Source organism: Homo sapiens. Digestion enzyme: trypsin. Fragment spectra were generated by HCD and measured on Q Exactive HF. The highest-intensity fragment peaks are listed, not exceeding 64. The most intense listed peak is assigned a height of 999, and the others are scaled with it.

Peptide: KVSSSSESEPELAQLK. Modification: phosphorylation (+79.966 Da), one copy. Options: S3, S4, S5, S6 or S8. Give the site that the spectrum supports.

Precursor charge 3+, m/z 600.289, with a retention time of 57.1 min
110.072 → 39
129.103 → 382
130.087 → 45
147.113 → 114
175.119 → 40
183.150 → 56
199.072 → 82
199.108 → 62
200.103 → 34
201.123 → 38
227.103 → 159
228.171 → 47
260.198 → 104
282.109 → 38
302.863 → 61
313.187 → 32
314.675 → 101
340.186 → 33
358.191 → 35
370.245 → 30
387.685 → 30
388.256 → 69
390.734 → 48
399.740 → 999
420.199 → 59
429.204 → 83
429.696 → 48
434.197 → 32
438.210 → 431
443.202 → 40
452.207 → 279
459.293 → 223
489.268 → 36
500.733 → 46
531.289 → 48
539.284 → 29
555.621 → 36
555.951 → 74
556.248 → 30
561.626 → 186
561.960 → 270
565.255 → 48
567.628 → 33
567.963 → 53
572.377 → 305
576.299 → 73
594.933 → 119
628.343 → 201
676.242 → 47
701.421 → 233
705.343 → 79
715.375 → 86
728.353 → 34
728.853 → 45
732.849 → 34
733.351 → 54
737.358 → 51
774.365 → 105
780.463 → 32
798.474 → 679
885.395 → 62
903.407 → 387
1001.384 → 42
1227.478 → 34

It sits on S8: KVSSSSES(ph)EPELAQLK. The fragment evidence, b6 at 576.299 and b7 at 705.343, agrees with S8 but not with S6. Fits S8, not S5: b5 at 489.268, b6 at 576.299 and b7 at 705.343. Placement on S8 fits b5 at 489.268, b6 at 576.299 and b7 at 705.343; placement on S4 does not.

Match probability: 99%
Assigned peaks:
129.10 y1-H2O
130.09 y1-NH3
147.11 y1
199.11 EP-CO internal
200.10 AQ internal
227.10 EP internal
228.17 b2
260.20 y2
313.19 LAQ internal
340.19 PEL internal
370.25 y3-H2O
387.69 b8-H3PO4^2+
388.26 y3
390.73 y7-H2O^2+
399.74 y7^2+
452.21 b9-H3PO4^2+
459.29 y4
489.27 b5
500.73 b10-H3PO4^2+
539.28 PELAQ internal
565.26 b11-H3PO4^2+
567.63 precursor-H3PO4^3+
567.96 precursor-H3PO4^3+ M+1
572.38 y5
576.30 b6
701.42 y6
705.34 b7
737.36 y14-H3PO4^2+
774.37 b8-H3PO4
780.46 y7-H2O
798.47 y7
903.41 b9-H3PO4
1001.38 b9
1227.48 b11